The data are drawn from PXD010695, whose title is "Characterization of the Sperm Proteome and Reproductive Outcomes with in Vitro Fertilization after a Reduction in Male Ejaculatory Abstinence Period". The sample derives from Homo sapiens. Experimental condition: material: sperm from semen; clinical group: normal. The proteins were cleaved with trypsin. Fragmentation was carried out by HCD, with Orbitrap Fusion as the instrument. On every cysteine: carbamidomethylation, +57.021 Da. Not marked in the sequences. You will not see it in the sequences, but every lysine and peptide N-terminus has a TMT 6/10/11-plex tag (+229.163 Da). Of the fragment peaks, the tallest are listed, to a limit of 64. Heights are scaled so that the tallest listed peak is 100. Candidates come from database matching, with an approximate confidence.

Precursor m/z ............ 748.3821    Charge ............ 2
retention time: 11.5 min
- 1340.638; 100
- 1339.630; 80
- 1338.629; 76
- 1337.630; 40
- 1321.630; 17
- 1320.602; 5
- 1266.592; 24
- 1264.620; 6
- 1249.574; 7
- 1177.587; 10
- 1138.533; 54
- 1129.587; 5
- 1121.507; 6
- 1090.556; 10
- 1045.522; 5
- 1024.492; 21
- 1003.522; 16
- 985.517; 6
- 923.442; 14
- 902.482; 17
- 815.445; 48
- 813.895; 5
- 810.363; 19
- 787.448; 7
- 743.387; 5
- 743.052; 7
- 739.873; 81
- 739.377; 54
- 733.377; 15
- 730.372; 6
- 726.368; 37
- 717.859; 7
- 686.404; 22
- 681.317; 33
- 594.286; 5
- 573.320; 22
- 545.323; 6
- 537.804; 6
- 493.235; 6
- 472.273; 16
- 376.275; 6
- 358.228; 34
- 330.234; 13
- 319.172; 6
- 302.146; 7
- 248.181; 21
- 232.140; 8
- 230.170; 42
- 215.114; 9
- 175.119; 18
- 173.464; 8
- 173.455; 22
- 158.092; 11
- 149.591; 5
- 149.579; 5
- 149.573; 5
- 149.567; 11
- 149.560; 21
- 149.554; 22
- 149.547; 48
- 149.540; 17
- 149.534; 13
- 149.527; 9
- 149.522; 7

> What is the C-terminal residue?
It is arginine (R).

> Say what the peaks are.
175.119 [y_1]; 232.140 [y_2]; 319.172 [y_3]; 493.235 [y_5]; 594.286 [y_6]; 681.317 [y_7]; 810.363 [y_8]; 923.442 [y_9]; 1024.492 [y_10]; 1138.533 [y_11]; 358.228 [b_1]; 472.273 [b_2]; 573.320 [b_3]; 686.404 [b_4]; 815.445 [b_5]; 902.482 [b_6]; 1003.522 [b_7]; 1090.556 [b_8]; 1177.587 [b_9]; 1264.620 [b_10]; 1321.630 [b_11]; 158.092 [y_1-NH3]; 215.114 [y_2-NH3]; 302.146 [y_3-NH3]; 1121.507 [y_11-NH3]; 985.517 [b_7-H2O]; 330.234 [a_1]; 545.323 [a_3]; 787.448 [a_5]; 739.377 [precursor-H2O++]; 739.873 [precursor-NH3++]; 230.170 [intact tag]

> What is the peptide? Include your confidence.
QNTLESTSSSGR (prob. 99%)

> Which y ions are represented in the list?
y1, y2, y3, y5, y6, y7, y8, y9, y10 and y11.

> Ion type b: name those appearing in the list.
b1, b2, b3, b4, b5, b6, b7, b8, b9, b10 and b11.